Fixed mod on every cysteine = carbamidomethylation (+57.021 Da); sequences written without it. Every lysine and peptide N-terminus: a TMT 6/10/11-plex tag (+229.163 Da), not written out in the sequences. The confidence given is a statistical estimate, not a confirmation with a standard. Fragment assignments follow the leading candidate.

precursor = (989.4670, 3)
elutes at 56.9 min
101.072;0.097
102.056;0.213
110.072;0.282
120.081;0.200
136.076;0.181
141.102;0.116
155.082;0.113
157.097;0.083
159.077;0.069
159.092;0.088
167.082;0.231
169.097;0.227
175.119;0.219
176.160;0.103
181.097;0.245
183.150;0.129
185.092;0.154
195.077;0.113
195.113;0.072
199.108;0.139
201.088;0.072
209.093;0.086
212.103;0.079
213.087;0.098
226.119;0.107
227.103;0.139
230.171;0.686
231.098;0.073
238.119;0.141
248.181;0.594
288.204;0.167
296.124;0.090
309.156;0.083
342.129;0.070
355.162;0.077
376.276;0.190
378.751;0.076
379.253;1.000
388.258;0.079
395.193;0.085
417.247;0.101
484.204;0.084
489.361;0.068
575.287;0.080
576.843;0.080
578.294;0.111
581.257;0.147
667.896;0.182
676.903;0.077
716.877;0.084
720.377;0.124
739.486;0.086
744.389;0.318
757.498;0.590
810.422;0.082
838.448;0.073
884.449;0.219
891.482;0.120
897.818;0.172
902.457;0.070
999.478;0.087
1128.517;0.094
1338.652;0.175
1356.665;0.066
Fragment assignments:
mz,ion
175.119,y1 +R
288.204,y2 +L
417.247,y3 +E
744.389,y6 +PTE
884.449,y8-H3PO4
999.478,y9-H3PO4
1128.517,y10-H3PO4
1338.652,y12-H3PO4
757.498,b3-H3PO4
838.448,b3-NH3
379.253,b3-H3PO4^2
576.843,b7-H3PO4^2
716.877,b9-H3PO4^2
102.056,immonium E
230.171,whole tag
Potential peptides:
- SKT(+79.97)PPSNLS(+79.97)PIEDAS(+79.97)PTEELR 0.80
- S(+79.97)KTPPSNLS(+79.97)PIEDAS(+79.97)PTEELR 0.10
Organism: Mus musculus
Neutral mass: 2965.379 Da

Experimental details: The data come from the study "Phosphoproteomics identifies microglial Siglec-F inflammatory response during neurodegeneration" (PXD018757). Derived from Mus musculus. Conditions of this sample: method: TMT labelled, phosphopeptide enrichment, LC-MS/MS. enzyme=trypsin. For these spectra the fragmentation method was HCD.